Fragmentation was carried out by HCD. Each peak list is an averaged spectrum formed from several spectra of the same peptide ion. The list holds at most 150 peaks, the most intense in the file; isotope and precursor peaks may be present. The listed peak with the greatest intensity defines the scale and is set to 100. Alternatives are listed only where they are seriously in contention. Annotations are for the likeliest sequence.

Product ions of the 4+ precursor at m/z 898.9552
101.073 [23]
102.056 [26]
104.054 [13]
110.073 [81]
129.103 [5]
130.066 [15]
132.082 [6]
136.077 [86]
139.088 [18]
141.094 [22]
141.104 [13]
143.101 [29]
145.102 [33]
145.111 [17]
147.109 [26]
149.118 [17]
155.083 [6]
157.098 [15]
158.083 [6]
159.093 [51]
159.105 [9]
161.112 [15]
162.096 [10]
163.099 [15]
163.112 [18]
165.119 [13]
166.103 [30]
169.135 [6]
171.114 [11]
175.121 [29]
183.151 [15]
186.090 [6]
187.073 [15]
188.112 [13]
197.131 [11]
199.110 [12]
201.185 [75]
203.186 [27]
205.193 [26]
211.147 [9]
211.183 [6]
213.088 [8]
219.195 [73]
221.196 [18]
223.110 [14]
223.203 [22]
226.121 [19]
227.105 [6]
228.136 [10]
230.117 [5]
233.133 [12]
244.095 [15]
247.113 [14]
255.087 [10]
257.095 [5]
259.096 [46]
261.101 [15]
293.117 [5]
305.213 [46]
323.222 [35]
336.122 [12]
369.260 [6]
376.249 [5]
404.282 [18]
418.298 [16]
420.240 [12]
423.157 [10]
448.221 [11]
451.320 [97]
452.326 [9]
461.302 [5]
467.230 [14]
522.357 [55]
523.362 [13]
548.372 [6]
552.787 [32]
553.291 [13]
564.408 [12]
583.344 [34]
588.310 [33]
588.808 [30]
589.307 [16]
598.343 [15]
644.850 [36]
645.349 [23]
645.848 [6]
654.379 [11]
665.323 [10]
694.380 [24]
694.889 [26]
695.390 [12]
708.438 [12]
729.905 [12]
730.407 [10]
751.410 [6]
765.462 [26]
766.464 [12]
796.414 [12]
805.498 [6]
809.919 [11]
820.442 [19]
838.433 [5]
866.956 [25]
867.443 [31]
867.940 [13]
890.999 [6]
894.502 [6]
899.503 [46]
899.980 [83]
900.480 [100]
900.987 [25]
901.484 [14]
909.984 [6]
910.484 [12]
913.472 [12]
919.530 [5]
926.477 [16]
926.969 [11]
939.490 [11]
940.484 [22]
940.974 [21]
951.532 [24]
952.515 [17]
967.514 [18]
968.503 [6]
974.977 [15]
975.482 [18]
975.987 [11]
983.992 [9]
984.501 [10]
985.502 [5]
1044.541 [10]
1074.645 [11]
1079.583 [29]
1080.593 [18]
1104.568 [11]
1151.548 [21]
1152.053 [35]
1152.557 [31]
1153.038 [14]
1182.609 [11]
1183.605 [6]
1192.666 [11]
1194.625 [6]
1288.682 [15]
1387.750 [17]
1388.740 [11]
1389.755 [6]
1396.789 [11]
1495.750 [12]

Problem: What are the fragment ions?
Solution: 102.056: imm. E, 110.073: imm. H, 136.077: imm. Y, 159.093: imm. W, 186.090: GAG internal, 244.095: GEG internal, 305.213: intact tag, 336.122: YGD internal, 423.157: SYGD internal, 451.320: y1, 452.326: y1 13C, 522.357: y2, 523.362: y2 13C, 548.372: a3, 552.787: b7++, 553.291: b7++ 13C, 588.310: b8++, 588.808: b8++ 13C, 589.307: b8++ 13C2, 644.850: b9++, 645.349: b9++ 13C, 645.848: b9++ 13C2, 694.380: b10++, 694.889: y11-H2O++, 695.390: y11-H2O++ 13C, 708.438: y3, 729.905: b11++, 730.407: b11++ 13C, 765.462: y4, 766.464: y4 13C, 809.919: b12++, 820.442: b5, 838.433: b13++, 894.502: y5, 940.484: b15++, 940.974: b15++ 13C, 951.532: y6, 967.514: b6, 968.503: b6 13C, 974.977: b16-H2O++, 975.482: b16-H2O++ 13C, 975.987: b16-H2O++ 13C2, 983.992: b16++, 984.501: b16++ 13C, 1079.583: y8, 1080.593: y8 13C, 1104.568: b7, 1151.548: b19++, 1152.053: b19++ 13C, 1152.557: b19++ 13C2, 1192.666: y9, 1288.682: b9, 1387.750: b10, 1388.740: b10 13C, 1389.755: b10 13C2

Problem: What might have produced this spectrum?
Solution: (itraq8)-TGLEDFHALVAC(cam)GGFSYGDVLGAGEGWAK(itraq8)
ID confidence: 99%

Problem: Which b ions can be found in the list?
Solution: b5, b6, b7, b8, b9, b10, b11, b12, b13, b15, b16 and b19.

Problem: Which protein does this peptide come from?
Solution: Phosphoribosylformylglycinamidine synthase (purL, P15254), residues 1080 to 1108.

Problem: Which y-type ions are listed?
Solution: y1, y2, y3, y4, y5, y6, y8 and y9.